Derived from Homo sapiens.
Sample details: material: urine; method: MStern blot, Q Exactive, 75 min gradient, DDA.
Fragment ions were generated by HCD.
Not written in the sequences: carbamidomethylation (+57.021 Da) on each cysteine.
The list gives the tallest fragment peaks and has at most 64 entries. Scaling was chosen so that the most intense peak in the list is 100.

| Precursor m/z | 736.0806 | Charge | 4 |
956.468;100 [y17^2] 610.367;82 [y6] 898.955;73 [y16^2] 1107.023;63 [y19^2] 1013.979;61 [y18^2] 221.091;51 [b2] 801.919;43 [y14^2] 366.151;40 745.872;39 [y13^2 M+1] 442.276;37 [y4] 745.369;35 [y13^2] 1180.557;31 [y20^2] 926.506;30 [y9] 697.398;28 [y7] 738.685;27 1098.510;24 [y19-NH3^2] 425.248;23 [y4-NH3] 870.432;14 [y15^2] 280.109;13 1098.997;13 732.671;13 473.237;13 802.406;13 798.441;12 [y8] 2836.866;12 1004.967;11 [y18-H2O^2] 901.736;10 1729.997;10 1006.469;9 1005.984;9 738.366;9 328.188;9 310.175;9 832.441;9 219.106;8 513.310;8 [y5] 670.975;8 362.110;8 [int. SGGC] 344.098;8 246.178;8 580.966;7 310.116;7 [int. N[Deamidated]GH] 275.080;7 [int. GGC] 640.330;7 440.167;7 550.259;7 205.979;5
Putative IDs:
1. YGSGGCFWDN[Deamidated]GHLYREDQTSPAPGLR 99%
PTMs: deamidation on N10 | Chemical formula: C128H181N37O42S | Calculated mass: 2940.2886 Da | Bonds covered: 15 of 25 | Protein match: Phosphoinositide-3-kinase-interacting protein 1 (PIK3IP1, Q96FE7) | Location: 20-45 | Order not fixed by the main ion series: Y1-G2, S3-C6, Y14-D17, P23-R26